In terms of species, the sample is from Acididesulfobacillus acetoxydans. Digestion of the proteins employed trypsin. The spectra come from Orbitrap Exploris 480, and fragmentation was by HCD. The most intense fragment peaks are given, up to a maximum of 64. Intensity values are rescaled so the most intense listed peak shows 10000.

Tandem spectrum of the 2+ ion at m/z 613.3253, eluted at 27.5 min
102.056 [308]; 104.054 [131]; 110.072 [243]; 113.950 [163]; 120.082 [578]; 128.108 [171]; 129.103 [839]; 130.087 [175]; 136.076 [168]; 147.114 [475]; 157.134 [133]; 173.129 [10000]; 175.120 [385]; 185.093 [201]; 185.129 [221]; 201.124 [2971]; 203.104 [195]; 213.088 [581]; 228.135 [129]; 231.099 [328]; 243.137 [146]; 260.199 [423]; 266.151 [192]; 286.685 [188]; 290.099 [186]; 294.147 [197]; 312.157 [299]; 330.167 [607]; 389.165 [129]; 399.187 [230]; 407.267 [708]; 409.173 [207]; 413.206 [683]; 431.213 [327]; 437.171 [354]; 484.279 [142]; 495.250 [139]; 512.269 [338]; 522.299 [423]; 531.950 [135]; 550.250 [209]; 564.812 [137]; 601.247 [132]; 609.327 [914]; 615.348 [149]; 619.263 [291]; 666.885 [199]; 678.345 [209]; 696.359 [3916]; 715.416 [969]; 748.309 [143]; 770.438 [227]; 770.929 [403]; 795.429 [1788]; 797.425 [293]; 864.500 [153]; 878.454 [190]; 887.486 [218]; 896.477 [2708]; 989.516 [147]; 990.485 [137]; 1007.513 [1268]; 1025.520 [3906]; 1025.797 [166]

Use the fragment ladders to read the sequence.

Precursor m/z 613.3253 at 2+ works out to 1224.636 Da neutral mass.

y series from the C-terminal end, starting value H2O + H+ (19.018):
y1 147.114: +128.096 = K
y2 260.199: +113.085 = L/I
y3 407.267: +147.068 = F
y4 522.299: +115.032 = D
y5 609.327: +87.028 = S
y6 696.359: +87.032 = S
y7 795.429: +99.070 = V
y8 896.477: +101.048 = T
y9 1025.520: +129.043 = E
Mass difference, last y ion to MH+: 200.12 = a mass that would fit L/I + S, or T + V

b-ion series, N-terminus onward, starting at 1.007 (a proton):
b2 201.124: +200.117 = a mass that would fit L/I + S, or T + V
b3 330.167: +129.043 = E
b4 431.213: +101.046 = T

Sequence with mass gaps: [200.117]ETVSSDFLK. Mass does not tell L from I, so L stands for either.

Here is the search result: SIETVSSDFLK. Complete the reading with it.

The gap of 200.117 is SI, calculated 200.116.
The peptide's calculated mass is 1224.624 Da.

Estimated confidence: very high, 99%
Explained peaks: a2 at 173.129, y6 at 696.359, y9 at 1025.520, b2 at 201.124, y8 at 896.477, y7 at 795.429, y9-H2O at 1007.513, y5 at 609.327, y1-H2O at 129.103, y3 at 407.267, b4-H2O at 413.206, b3 at 330.167, int. ET-H2O at 213.088, F immonium at 120.082, y1 at 147.114, y4 at 522.299, y2 at 260.199, int. SSDF at 437.171, b5-H2O at 512.269, int. ET at 231.099, b4 at 431.213, E immonium at 102.056, b3-H2O at 312.157, y6-H2O at 678.345, int. ET-CO at 203.104, int. SSD at 290.099, y1-NH3 at 130.087, int. IE at 243.137, int. VSSD at 389.165